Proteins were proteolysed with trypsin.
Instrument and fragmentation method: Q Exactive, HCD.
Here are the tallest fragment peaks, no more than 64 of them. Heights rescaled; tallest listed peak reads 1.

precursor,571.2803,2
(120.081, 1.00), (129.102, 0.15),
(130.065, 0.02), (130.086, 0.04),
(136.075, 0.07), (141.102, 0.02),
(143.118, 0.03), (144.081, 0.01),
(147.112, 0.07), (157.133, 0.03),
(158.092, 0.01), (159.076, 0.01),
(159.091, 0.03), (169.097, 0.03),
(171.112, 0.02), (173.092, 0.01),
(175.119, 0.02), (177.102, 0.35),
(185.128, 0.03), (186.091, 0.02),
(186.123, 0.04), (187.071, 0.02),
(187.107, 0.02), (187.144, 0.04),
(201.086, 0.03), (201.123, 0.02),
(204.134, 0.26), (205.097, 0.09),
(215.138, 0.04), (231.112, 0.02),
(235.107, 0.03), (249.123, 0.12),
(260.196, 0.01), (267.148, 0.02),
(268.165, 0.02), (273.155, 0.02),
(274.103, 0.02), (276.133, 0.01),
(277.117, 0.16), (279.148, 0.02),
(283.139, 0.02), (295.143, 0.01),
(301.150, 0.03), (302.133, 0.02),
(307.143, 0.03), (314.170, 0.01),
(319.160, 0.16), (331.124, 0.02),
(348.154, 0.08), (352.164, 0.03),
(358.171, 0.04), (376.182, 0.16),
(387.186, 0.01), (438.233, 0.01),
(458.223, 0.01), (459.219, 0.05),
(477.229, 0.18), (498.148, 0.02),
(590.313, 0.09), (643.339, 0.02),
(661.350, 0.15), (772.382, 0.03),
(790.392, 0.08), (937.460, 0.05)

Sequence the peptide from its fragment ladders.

The precursor is at m/z 571.2803, its charge is 2+, and its neutral mass is 1140.546 Da.

We read the y series from the C-terminus, starting from water plus a proton (19.018):
y1 147.112: +128.094 = K
y2 204.134: +57.022 = G
y3 319.160: +115.026 = a gap consistent with D
y4 376.182: +57.022 = G
y5 477.229: +101.047 = T
y6 590.313: +113.084 = L/I
y7 661.350: +71.037 = A
y8 790.392: +129.042 = E
y9 937.460: +147.068 = F
MH+ - last y ion: 204.09 = a gap (could be F + G, in either order)

b series, N-terminal residue first, counted from a proton (1.007):
b2 205.097: +204.090 = a gap (could be F + G, in either order)
b3 352.164: +147.067 = F

Sequence with mass gaps: <gap 204.090>FEALTG<gap 115.026>GK. Read L as L or I.

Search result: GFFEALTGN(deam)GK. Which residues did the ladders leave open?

204.090 = GF (calculated 204.090)
115.026 = N(deam) (calculated 115.027)
Whole peptide: calculated 1140.545 Da, measured 1140.546.

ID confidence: 0.99
Peak assignments: 147.112: y1, 204.134: y2, 319.160: y3, 376.182: y4, 477.229: y5, 590.313: y6, 661.350: y7, 790.392: y8, 937.460: y9, 205.097: b2, 352.164: b3, 129.102: y1-18, 130.086: y1-17, 186.123: y2-18, 187.107: y2-17, 301.150: y3-18, 302.133: y3-17, 358.171: y4-18, 459.219: y5-18, 643.339: y7-18, 772.382: y8-18, 387.186: y8-17(2+), 177.102: a2, 157.133: internal AL-28, 159.076: internal TG, 173.092: internal EA-28, 185.128: internal AL, 187.144: internal LT-28, 201.086: internal EA, 215.138: internal LT, 249.123: internal FE-28, 267.148: internal FF-28, 274.103: internal TGN(deam), 277.117: internal FE, 295.143: internal FF, 314.170: internal EAL, 331.124: internal TGN(deam)G, 348.154: internal FEA, 120.081: imm F